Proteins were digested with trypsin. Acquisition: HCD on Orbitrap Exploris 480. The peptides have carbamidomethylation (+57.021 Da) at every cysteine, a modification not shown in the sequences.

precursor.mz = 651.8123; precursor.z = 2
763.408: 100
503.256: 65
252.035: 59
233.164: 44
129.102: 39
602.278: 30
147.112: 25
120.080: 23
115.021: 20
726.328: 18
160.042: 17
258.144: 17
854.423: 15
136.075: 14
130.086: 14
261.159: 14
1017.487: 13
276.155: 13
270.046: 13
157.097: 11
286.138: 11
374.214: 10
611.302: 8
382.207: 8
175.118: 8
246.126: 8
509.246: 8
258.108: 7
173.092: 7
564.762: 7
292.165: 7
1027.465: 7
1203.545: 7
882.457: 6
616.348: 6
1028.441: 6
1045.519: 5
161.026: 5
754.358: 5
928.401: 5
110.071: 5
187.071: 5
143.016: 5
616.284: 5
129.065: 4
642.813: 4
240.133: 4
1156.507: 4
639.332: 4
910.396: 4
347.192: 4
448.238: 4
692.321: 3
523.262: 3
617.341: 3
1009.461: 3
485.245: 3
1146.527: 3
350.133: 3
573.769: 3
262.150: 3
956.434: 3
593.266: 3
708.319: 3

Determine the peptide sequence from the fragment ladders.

Neutral precursor mass: 1301.610 Da, from m/z 651.8123 at charge 2+.

The y series is read from the C-terminus and starts from water plus a proton (19.018):
y1 147.112: +128.094 = K
y2 276.155: +129.043 = E
y3 347.192: +71.037 = A
y4 448.238: +101.046 = T
y5 611.302: +163.064 = Y
y6 726.328: +115.026 = D
y7 854.423: +128.095 = K
y8 1017.487: +163.064 = Y
y9 1146.527: +129.040 = E
y10 1203.545: +57.018 = G
Intact peptide (MH+) less the final y ion: 99.07 = V

b series | from N-terminus | start H+ (1.007):
b? 157.097: +156.090 = a gap, perhaps R, or G + V
b? 286.138: +129.041 = E
b? 692.321: +406.183 = residues left unassigned
b? 956.434: +264.113 = a gap, perhaps T + Y
b? 1027.465: +71.031 = A
b? 1156.507: +129.042 = E
From the final b ion to the full peptide (MH+, water subtracted): 128.10 = K

Matched peptide: VGEYKDYTAEK. Calculated mass: 1301.614 Da.

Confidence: 0.99
Identified fragments: y1 = 147.112; y2 = 276.155; y3 = 347.192; y4 = 448.238; y5 = 611.302; y6 = 726.328; y7 = 854.423; y8 = 1017.487; y8++ = 509.246; y9 = 1146.527; y9++ = 573.769; y10 = 1203.545; y10++ = 602.278; b2 = 157.097; b3 = 286.138; b6 = 692.321; b8 = 956.434; b9 = 1027.465; b10 = 1156.507; y1-NH3 = 130.086; y6-H2O = 708.319; y9-H2O++ = 564.762; b9-H2O = 1009.461; a2 = 129.102; a3 = 258.144; p-H2O++ = 642.813; internal GEY = 350.133; immonium Y = 136.075